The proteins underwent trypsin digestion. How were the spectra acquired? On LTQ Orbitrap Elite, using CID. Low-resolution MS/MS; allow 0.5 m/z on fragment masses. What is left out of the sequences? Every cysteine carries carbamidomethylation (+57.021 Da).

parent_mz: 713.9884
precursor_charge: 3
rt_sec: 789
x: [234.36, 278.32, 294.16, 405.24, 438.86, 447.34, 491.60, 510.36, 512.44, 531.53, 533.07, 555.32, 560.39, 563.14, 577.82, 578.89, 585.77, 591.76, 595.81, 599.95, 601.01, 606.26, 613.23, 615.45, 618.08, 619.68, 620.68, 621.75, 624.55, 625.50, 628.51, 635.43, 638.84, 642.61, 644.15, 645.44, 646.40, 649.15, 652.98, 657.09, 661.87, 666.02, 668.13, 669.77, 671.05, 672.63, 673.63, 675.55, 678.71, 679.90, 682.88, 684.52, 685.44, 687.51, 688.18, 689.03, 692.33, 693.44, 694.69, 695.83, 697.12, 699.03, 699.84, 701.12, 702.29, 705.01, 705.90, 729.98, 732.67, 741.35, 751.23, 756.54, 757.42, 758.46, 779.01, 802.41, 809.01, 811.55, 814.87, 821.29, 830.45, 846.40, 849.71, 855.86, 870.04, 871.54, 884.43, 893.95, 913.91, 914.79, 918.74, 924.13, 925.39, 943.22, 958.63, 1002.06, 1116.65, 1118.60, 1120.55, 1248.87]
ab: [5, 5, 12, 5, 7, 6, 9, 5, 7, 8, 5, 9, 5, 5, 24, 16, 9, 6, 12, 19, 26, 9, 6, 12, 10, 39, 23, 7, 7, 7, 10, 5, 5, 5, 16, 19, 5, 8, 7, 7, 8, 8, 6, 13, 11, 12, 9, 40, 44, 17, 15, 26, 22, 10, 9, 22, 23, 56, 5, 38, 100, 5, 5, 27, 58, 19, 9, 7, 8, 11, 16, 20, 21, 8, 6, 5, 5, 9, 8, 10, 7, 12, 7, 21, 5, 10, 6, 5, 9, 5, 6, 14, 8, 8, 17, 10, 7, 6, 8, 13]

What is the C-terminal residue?
Arginine, symbol R.

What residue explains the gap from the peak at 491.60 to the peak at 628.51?
The separation is 136.91, consistent with histidine (H) at residue mass 137.06.

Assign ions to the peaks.
| m/z | ion |
|---|---|
| 855.86 | y15^2 |
| 756.54 | b6 |
| 958.63 | y9 |
| 924.13 | y16^2 |
| 294.16 | b2 |
| 1002.06 | y17^2 |
| 628.51 | y5 |
| 871.54 | y8 |
| 491.60 | y4 |
| 1118.60 | y10 |
| 447.34 | b7^2 |
| 635.43 | b10^2 |
| 510.36 | b4-18 |

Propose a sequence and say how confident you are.
HRHPLDHECSGEGHQTSR, 99%

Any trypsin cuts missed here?
The count is 1, after R2.